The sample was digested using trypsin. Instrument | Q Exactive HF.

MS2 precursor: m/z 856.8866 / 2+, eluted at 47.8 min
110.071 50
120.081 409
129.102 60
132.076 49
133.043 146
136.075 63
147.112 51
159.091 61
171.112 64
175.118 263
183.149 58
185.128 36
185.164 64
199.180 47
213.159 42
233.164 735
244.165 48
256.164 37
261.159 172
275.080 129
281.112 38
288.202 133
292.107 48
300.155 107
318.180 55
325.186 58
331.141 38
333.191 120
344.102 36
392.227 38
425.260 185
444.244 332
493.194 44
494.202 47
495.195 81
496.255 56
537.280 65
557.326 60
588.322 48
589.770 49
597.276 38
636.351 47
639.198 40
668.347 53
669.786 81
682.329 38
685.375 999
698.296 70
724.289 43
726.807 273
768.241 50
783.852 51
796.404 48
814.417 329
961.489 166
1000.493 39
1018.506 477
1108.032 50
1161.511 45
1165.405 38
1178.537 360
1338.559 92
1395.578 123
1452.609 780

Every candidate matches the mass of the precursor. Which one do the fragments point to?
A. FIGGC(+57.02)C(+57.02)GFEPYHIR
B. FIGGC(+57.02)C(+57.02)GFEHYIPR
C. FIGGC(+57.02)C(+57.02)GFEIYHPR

FIGGC(+57.02)C(+57.02)GFEPYHIR, option A. In terms of matched b and y ions, the counts are 18 for A, 15 for B and 15 for C.

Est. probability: 0.99
Ions assigned: 110.071 [H immonium], 120.081 [F immonium], 133.043 [C(cam) immonium], 136.075 [Y immonium], 171.112 [internal-IG], 175.118 [y1], 233.164 [a2], 261.159 [b2], 275.080 [internal-GGC(+57.02)], 288.202 [y2], 318.180 [b3], 425.260 [y3], 588.322 [y4], 589.770 [y9++], 668.347 [y5-NH3], 669.786 [y10++], 685.375 [y5], 698.296 [y11++], 726.807 [y12++], 796.404 [y6-H2O], 814.417 [y6], 961.489 [y7], 1000.493 [y8-H2O], 1018.506 [y8], 1161.511 [y9-NH3], 1178.537 [y9], 1338.559 [y10], 1395.578 [y11], 1452.609 [y12]